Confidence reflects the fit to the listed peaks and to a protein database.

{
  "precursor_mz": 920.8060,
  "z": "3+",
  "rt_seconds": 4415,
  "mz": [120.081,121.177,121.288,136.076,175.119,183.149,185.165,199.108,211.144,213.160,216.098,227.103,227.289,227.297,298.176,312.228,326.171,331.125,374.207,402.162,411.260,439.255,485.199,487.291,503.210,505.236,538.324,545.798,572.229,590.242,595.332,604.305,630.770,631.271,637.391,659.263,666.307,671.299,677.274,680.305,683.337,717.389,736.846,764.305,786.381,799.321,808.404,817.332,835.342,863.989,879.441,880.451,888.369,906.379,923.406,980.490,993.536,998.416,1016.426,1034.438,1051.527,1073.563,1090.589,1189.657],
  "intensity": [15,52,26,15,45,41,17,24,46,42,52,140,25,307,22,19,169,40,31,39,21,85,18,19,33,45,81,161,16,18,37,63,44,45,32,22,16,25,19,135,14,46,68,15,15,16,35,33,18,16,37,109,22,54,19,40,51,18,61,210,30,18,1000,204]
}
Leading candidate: SQDATSSSAAQPEVIVVPLYLVNTDR
Confidence: almost certain
Also possible: -
Modified residues: none
Formula: C119H194N32O43
Matched intensity: 76%
Cleavages seen: 18 of 25
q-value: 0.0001
From protein: Sorbin and SH3 domain-containing protein 1 (SORBS1, Q9BX66)
Residues: 146-171
Stretches of unproven order: S1-Q2, P12-V16, N23-D25
Peak labels:
175.119 → y1
505.236 → y4
604.305 → y5
717.389 → y6
880.451 → y7
993.536 → y8
1090.589 → y9
545.798 → y9^2+
1189.657 → y10
595.332 → y10^2+
863.989 → y15^2+
216.098 → b2
331.125 → b3
402.162 → b4
503.210 → b5
590.242 → b6
677.274 → b7
764.305 → b8
835.342 → b9
906.379 → b10
1034.438 → b11
1073.563 → y9-NH3
485.199 → b5-H2O
572.229 → b6-H2O
659.263 → b7-H2O
817.332 → b9-H2O
888.369 → b10-H2O
1016.426 → b11-H2O
183.149 → internal-PL-CO
185.165 → internal-VI-CO
199.108 → internal-PE-CO
211.144 → internal-PL
213.160 → internal-VI
227.103 → internal-PE
312.228 → internal-VIV
326.171 → internal-PEV
374.207 → internal-PLY
439.255 → internal-PEVI
487.291 → internal-PLYL
538.324 → internal-PEVIV
637.391 → internal-PEVIVV
136.076 → Y immonium

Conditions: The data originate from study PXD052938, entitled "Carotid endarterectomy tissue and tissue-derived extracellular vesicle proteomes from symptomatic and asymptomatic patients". This sample is of Homo sapiens origin. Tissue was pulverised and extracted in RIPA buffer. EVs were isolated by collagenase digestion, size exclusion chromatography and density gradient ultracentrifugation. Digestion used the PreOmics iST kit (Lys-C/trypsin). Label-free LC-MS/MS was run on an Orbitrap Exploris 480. Peptides were produced with trypsin as the protease. Note that the data were acquired on Orbitrap Exploris 480 with HCD fragmentation.